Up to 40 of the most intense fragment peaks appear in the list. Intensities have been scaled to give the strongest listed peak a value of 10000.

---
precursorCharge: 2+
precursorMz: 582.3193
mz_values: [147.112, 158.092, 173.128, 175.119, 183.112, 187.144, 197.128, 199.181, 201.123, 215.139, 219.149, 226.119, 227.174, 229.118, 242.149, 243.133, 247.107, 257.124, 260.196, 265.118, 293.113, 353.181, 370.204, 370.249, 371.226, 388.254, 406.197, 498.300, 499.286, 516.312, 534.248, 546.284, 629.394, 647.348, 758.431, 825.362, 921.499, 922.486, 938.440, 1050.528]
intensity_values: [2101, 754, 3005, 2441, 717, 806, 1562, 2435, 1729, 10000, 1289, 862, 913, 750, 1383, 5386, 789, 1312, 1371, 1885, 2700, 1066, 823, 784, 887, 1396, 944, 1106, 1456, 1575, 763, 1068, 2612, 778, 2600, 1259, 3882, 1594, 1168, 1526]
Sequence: LEYEIQQLK
Match probability: 99%
Not ruled out: none in contention
Molecular formula: C53H86N12O17
Theoretical neutral mass: 1162.6234 Da
Precursor error: +0.6 ppm
Share of listed intensity explained: 61%
Bonds covered: 7 of 8
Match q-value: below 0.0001
Protein: Kinesin-like protein KIF16B (KIF16B, Q96L93)
Residues: 1067-1075
Species: Homo sapiens
Observed mass: 1162.624 Da
Peak identities: 147.112 [y1], 215.139 [a2], 242.149 [internal-IQ], 243.133 [b2], 257.124 [internal-QQ], 260.196 [y2], 265.118 [internal-EY-CO], 293.113 [internal-EY], 370.204 [internal-IQQ], 371.226 [y3-NH3], 388.254 [y3], 406.197 [b3], 498.300 [y4-H2O], 499.286 [y4-NH3], 516.312 [y4], 629.394 [y5], 758.431 [y6], 921.499 [y7]

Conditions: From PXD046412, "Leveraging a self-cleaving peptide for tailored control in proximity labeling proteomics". Taxon: Homo sapiens. Sample details: material: cells; extract: streptavidin pull-down of biotinylated proteins. Enzyme used for proteolysis: trypsin. The spectra were recorded on Q Exactive HF. Where isotope peaks gave a fragment's charge, it was converted to its singly charged m/z.